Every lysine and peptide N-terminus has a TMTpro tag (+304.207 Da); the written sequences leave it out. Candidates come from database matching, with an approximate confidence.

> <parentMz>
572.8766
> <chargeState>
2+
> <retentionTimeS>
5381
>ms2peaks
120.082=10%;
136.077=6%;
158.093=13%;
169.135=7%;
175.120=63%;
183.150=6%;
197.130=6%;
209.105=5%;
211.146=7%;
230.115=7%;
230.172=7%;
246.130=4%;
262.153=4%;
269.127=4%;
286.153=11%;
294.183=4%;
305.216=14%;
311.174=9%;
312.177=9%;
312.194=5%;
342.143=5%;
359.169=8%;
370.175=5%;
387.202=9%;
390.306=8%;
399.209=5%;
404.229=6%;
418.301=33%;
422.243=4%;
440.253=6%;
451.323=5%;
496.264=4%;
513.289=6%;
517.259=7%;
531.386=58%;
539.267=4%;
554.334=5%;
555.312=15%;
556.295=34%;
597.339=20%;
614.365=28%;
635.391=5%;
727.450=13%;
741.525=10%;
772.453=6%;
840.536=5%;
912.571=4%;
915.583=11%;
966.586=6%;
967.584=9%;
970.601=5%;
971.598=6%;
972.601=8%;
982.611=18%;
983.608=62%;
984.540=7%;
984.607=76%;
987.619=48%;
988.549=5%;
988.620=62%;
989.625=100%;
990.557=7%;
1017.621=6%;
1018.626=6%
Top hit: LLPLTQR
How sure: weak, 45%
Other possibilities: ILPITQR (weak, 45%)
Ions assigned (top candidate):
ion	m/z
y(1)	175.120
y(3)	404.229
y(5)	614.365
y(6)	727.450
b(1)	418.301
b(2)	531.386
b(4)	741.525
y(1)-NH3	158.093
y(2)-NH3	286.153
y(3)-NH3	387.202
y(5)-NH3	597.339
a(1)	390.306
internal PLT-H2O	294.183
internal PLT	312.194
internal PLTQ	440.253
tag ion	305.216

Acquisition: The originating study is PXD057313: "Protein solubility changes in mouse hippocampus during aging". The sample originates from Mus musculus. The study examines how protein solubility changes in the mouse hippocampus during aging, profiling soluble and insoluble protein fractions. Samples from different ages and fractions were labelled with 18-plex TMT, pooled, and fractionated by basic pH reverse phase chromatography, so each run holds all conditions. The peptides come from proteins digested with trypsin. Tandem mass spectra were obtained on Orbitrap Exploris 480 by means of HCD fragmentation.